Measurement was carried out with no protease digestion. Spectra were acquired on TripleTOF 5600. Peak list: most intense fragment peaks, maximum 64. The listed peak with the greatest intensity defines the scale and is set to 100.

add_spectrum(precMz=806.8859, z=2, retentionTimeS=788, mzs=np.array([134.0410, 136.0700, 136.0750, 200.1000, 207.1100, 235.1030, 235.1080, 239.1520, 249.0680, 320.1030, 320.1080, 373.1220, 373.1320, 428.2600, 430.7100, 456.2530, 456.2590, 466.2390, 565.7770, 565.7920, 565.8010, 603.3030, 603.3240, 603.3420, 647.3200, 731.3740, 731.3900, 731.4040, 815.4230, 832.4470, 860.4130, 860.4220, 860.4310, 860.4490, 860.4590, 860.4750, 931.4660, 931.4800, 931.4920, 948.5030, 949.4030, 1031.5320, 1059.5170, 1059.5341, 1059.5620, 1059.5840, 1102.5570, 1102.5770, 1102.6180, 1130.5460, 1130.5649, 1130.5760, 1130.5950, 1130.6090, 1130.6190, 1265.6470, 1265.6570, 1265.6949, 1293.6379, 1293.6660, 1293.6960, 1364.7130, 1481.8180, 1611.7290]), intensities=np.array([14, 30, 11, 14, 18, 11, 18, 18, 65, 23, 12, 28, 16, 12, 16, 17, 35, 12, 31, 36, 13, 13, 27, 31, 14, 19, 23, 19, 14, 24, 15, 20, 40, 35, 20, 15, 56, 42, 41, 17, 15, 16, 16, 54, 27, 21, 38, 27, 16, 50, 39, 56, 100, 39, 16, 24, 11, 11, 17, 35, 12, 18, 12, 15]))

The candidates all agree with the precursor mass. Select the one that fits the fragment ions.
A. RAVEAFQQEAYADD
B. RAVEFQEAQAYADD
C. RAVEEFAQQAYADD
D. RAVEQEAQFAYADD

(B)

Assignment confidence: secure
Annotated peaks: y1 at 134.0410, imm(Y) at 136.0750, y2 at 249.0680, y3 at 320.1080, a4 at 428.2600, b7++ at 430.7100, b4 at 456.2590, b8++ at 466.2390, b10++ at 565.7770, b5 at 603.3240, b11++ at 647.3200, b6 at 731.3900, b7 at 860.4220, b8 at 931.4660, a9 at 1031.5320, b9 at 1059.5170, a10 at 1102.5570, b10 at 1130.5649, b11 at 1293.6379, b12 at 1364.7130